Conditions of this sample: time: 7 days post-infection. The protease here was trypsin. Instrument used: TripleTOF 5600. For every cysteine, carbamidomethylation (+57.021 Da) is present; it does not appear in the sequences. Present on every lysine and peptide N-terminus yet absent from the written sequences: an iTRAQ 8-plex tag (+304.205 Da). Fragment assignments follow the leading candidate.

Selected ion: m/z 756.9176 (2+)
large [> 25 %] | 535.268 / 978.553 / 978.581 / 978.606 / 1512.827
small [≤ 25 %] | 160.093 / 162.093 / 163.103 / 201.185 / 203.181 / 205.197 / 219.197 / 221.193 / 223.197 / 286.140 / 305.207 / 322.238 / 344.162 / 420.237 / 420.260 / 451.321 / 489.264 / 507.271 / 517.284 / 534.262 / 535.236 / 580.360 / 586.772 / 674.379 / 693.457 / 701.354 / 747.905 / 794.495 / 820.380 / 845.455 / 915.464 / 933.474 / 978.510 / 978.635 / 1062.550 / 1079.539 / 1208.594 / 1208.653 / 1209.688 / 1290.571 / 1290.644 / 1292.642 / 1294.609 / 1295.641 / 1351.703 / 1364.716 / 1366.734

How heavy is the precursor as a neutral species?
Taking the proton mass 1.00728 off the m/z and then multiplying by 2 gives 1511.821 Da.

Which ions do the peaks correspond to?
| m/z | ion |
|---|---|
| 451.321 | y1 |
| 580.360 | y2 |
| 693.457 | y3 |
| 794.495 | y4 |
| 978.581 | y6 |
| 420.237 | b1 |
| 535.268 | b2 |
| 933.474 | b6 |
| 701.354 | b4-H2O |
| 915.464 | b6-H2O |
| 507.271 | a2 |
| 747.905 | precursor-H2O++ |
| 286.140 | internal PST |

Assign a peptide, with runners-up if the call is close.
DDPSTIEK
P(correct): 0.99
Next best: none close

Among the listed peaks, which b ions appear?
b1, b2 and b6.